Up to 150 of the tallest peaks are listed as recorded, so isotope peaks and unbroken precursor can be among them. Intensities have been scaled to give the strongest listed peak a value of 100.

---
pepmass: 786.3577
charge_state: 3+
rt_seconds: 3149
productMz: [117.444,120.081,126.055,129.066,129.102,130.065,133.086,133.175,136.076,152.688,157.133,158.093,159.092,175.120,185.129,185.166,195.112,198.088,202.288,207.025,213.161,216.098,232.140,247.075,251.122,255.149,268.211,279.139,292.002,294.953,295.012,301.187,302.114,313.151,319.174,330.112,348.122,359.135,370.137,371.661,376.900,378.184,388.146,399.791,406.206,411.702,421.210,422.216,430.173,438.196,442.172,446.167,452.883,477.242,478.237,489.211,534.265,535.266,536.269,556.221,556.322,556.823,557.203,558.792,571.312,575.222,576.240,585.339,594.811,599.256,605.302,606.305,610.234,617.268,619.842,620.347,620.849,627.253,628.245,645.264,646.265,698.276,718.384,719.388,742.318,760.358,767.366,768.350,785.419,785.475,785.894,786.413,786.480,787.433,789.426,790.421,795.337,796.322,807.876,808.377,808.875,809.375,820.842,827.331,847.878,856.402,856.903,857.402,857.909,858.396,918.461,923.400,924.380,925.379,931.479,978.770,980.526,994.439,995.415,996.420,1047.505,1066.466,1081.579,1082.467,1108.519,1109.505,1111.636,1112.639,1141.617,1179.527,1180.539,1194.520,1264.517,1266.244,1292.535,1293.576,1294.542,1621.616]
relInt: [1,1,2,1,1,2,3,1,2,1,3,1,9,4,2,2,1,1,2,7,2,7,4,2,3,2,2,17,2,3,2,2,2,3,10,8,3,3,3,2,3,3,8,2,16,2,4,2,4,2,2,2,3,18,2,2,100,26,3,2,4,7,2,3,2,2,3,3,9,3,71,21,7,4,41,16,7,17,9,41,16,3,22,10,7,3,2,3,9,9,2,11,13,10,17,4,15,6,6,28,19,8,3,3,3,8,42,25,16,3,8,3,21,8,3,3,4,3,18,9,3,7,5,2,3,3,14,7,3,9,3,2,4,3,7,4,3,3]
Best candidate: SQGDWAPPPEGGMEQ[+0.9840]ALAGASSGR
Confidence: 0.99
Modifications: deamidation on Q15 | Formula: C98H149N29O37S | Calculated monoisotopic mass: 2356.0390 Da | Mass error: +5.2 ppm | Bond coverage: 15 of 23 | Taxon: Homo sapiens | Order taken from the database: S1-Q2, G3-D4, W5-A6, P8-M13
Annotation:
- int(AG), 129.066
- int(AL-CO), 157.133
- y_1-NH3, 158.093
- imm. W, 159.092
- y_1, 175.120
- int(AL), 185.129
- int(PP), 195.112
- b_2-H2O, 198.088
- b_2, 216.098
- y_2, 232.140
- int(DW), 302.114
- y_3, 319.174
- int(GDW), 359.135
- b_4-H2O, 370.137
- b_4, 388.146
- y_4, 406.206
- int(PPPE), 421.210
- int(PPPE) isotope, 422.216
- int(GDWA), 430.173
- int(PPEGG), 438.196
- y_5, 477.242
- y_6, 534.265
- y_6 isotope, 535.266
- y_6 2nd isotope, 536.269
- b_5-H2O, 556.221
- b_5-NH3, 557.203
- y_7, 605.302
- y_7 isotope, 606.305
- a_6, 617.268
- b_6-H2O, 627.253
- b_6-NH3, 628.245
- b_6, 645.264
- b_6 isotope, 646.265
- y_8, 718.384
- y_8 isotope, 719.388
- b_7, 742.318
- y_9, 789.426
- y_17++, 808.377
- y_17++ isotope, 808.875
- y_17++ 2nd isotope, 809.375
- y_18++, 856.903
- y_18++ isotope, 857.402
- y_18++ 2nd isotope, 857.909
- y_10, 918.461
- y_11, 1047.505
- b_13-H2O, 1292.535

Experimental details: The specimen is from Homo sapiens. Proteolysis was carried out with trypsin. Ions fragmented via HCD.